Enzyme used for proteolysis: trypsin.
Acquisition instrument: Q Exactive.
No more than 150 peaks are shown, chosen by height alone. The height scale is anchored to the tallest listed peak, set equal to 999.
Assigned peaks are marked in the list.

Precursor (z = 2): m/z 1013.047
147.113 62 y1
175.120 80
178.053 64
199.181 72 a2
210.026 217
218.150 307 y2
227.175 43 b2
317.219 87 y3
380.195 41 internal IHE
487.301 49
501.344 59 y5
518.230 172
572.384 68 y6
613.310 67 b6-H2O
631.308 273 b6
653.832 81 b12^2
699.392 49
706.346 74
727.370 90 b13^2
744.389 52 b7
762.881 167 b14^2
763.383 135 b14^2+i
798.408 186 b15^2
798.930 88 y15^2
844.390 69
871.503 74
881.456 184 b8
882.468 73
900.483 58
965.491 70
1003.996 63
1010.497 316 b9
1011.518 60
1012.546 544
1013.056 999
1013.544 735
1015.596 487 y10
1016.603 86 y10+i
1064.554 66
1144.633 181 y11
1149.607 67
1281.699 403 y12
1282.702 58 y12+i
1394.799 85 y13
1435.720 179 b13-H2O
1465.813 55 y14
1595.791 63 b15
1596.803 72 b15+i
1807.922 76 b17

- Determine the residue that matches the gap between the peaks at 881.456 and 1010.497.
  The gap comes to 129.041. The residue that fits is glutamate (E), residue mass 129.043.

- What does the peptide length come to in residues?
  The peptide has 19 residues.

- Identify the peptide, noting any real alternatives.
  ILSDMAIHEPQAFAALVAK
Estimated probability: 99%

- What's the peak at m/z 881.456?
  It is b8 at m/z 881.456: the first 8 residues (ILSDMAIH), charge 1+.